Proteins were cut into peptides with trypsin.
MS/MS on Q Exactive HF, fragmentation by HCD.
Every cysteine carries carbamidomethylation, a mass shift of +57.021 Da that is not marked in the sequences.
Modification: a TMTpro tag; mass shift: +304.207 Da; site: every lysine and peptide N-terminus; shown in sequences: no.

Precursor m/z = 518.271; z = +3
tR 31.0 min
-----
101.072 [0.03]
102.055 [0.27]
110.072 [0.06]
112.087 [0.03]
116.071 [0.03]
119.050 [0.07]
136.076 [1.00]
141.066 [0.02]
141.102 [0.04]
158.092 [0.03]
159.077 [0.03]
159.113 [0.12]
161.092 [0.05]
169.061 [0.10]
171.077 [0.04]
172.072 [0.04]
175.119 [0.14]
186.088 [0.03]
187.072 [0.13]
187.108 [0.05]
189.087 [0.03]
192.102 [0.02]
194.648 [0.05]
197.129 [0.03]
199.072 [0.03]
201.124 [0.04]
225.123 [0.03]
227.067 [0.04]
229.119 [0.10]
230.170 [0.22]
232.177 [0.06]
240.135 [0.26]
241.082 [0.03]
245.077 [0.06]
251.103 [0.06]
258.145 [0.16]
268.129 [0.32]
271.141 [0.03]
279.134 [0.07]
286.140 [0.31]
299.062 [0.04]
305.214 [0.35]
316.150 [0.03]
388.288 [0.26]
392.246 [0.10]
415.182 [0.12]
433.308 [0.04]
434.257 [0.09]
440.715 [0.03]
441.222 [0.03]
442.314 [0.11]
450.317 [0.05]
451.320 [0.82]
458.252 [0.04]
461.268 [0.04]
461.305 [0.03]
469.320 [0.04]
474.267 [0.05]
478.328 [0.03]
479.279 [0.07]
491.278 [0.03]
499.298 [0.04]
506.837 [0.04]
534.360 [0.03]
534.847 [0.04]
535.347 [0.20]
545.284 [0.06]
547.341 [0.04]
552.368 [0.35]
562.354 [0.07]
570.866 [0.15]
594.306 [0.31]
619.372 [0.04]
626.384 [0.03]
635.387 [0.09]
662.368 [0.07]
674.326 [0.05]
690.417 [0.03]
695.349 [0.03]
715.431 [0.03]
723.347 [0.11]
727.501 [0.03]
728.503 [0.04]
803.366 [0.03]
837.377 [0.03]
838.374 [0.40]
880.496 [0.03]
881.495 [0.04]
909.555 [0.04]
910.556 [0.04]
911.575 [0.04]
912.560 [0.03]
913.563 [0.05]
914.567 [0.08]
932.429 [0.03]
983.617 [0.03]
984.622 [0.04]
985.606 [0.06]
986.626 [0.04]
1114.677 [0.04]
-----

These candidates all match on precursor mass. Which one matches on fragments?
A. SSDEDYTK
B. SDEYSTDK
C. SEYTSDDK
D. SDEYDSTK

Answer: A
Match counts for b and y ions: 8 for A, 2 for B, 2 for C and 3 for D.

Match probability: 0.99
Peak identities:
  102.06 imm. E
  136.08 imm. Y
  305.21 cleaved tag
  392.25 b1
  433.31 y1-H2O
  451.32 y1
  461.27 b2-H2O
  479.28 b2
  534.36 y2-H2O
  535.35 y2-NH3
  552.37 y2
  594.31 b3
  695.35 a4
  715.43 y3
  723.35 b4
  838.37 b5